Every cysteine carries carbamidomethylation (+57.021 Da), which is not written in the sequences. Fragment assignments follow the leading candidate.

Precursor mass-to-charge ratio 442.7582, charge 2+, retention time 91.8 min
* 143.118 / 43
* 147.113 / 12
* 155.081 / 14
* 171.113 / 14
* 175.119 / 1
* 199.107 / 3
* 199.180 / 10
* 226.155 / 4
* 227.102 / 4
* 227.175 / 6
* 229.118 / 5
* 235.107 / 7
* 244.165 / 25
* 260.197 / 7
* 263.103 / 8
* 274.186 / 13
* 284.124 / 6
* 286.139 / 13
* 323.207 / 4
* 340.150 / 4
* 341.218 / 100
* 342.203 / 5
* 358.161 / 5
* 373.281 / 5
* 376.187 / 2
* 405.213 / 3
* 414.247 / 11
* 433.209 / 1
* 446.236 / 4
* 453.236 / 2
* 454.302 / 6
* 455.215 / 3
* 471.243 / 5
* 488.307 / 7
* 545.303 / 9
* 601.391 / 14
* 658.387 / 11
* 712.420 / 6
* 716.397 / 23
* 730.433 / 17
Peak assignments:
y1 +K: 147.113
y2 +L: 260.197
y3 +L: 373.281
y4 +D: 488.307
y5 +I: 601.391
y6 +E: 730.433
y7 2+ +P: 414.247
b2 +GP: 155.081
b3 +E: 284.124
y6-H2O: 712.420
int(EID-H2O): 340.150
int(IDL): 342.203
int(EID): 358.161
int(PEID): 455.215
int(EIDL): 471.243
Best match: GPEIDLLK
Confidence: very strong, 99%
Formula: C40H69N9O13; Monoisotopic mass: 883.5015 Da; Error: +0.4 ppm; Matched intensity: 27%; Backbone bonds with an ion: 7 of 7; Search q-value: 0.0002; Protein match: Schlafen group 3-like DNA/RNA helicase domain-containing protein (Bd2676, Q6MJU2)
Looks chimeric with: GLDFIPPK [z=2] - b2 171.113, y2 244.165, b3 286.139, y3 341.218, b4 433.209, y4 454.302, y6 716.397

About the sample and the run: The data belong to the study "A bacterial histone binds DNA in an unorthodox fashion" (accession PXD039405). Conditions of this sample: organism: Bdellovibrio bacteriovorus; material: cells; extract: whole cell extract; method: Q Exactive, HCD, 120 min gradient. The peptides result from digestion with trypsin. For these spectra the fragmentation method was HCD.